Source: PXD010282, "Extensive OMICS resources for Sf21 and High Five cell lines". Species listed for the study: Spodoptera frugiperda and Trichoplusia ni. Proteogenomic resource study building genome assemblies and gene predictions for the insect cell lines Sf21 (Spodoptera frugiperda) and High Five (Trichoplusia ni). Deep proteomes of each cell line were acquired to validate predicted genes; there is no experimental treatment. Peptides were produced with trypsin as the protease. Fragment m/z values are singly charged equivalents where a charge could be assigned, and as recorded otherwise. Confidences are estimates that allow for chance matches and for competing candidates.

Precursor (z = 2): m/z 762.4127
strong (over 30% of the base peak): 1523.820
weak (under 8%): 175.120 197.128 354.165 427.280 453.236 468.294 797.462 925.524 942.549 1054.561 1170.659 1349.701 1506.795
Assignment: [Gln->pyro-Glu]-QIEVEQQEILRR, 90%
Elemental formula: C65H110N20O22 | Mass error: +0.3 ppm | Share of listed intensity explained: 97% | Bonds covered: 4 of 11 | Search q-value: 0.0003 | Order taken from the database: Q1-E3, Q6-R11
Peak identities: 175.120 = y1 | 942.549 = y7 | 1170.659 = y9 | 354.165 = b3 | 453.236 = b4 | 1349.701 = b11 | 427.280 = y3-NH3 | 797.462 = y6-NH3 | 925.524 = y7-NH3 | 1054.561 = y8-NH3 | 197.128 = a2 | 1523.820 = precursor